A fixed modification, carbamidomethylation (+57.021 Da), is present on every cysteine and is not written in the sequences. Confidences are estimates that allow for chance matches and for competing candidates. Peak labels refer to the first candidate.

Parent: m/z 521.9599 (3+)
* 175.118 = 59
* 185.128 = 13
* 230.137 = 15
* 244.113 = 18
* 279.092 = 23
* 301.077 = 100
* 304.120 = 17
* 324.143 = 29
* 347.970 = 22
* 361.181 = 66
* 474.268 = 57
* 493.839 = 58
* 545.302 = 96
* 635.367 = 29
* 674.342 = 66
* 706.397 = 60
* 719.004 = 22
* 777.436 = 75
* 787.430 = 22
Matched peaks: 175.12 (y1); 185.13 (LA internal); 324.14 (b2); 361.18 (y3); 474.27 (y4); 545.30 (y5); 635.37 (b5); 674.34 (y6); 706.40 (b6); 777.44 (b7); 787.43 (y7)
Candidates, best first: {"HWVVLAALEALADR": 0.99}
Modified residues: none; Calculated monoisotopic mass: 1562.8569 Da; Protein's organism: Pseudomonas aeruginosa; Observed mass: 1562.858 Da

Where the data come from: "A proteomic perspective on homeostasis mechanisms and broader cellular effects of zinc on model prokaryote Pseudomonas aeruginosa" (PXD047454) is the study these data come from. The sample was sourced from Pseudomonas aeruginosa PAO1. Recorded for this sample: material: cells; medium: M9 minimal medium; time: 16 h (mid-log phase). Digestion protease: trypsin. Note that the instrument was Q Exactive.